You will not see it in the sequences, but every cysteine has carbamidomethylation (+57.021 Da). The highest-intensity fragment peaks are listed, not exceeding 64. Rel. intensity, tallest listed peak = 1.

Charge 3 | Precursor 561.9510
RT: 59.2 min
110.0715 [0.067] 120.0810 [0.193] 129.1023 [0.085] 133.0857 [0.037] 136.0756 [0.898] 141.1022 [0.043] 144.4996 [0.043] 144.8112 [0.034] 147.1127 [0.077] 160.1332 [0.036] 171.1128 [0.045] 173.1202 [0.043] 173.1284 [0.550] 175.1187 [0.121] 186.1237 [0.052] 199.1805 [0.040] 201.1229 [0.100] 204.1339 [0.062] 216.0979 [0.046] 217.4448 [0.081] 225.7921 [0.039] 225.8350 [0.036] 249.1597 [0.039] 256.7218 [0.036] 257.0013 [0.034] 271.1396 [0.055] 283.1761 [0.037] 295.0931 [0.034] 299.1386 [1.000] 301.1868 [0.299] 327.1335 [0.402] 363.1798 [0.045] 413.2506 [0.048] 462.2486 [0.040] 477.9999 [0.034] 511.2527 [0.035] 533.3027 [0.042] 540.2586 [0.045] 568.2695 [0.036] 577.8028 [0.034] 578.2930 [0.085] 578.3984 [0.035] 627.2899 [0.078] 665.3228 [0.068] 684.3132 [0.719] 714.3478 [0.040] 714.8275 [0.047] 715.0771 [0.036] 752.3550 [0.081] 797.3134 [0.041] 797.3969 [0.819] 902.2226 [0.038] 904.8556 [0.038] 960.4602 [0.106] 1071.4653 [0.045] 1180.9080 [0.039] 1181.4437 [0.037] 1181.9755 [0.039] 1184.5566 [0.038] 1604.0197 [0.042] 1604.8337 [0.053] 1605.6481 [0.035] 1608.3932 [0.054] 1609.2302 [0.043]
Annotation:
| m/z | ion |
|---|---|
| 147.1127 | y1 |
| 204.1339 | y2 |
| 301.1868 | y3 |
| 578.2930 | y6 |
| 665.3228 | y7 |
| 752.3550 | y8 |
| 1071.4653 | y11 |
| 1184.5566 | y12 |
| 201.1229 | b2 |
| 129.1023 | y1-H2O |
| 186.1237 | y2-H2O |
| 283.1761 | y3-H2O |
| 173.1284 | a2 |
| 413.2506 | int IGK[GG] |
| 120.0810 | F immonium |
| 136.0756 | Y immonium |
Sequence: SIGK[GG]LDGFSSGGYPGK, 99%
Modifications: a diglycine remnant of ubiquitin on K4
Formula: C74H114N20O25
Calculated mass: 1682.8264 Da
Error: +2.8 ppm
Bond coverage: 9 of 15
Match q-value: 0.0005
Probable second peptide in the scan: YYIGSAMYR, charge 2, m/z 562.27; its peaks: y1 175.1187, b2 327.1335, y4 540.2586, y5 627.2899, y6 684.3132, y7 797.3969, y8 960.4602

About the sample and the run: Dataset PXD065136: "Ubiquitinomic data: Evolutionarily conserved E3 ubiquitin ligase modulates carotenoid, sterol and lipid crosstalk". Species: Phaffia rhodozyma. Sample conditions: strain: CBS 6938; material: cells; time: 12 h culture; extract: K-ε-GG ubiquitin remnant peptide enrichment. The peptides result from digestion with trypsin. Fragmentation by HCD; spectra measured on Q Exactive HF-X.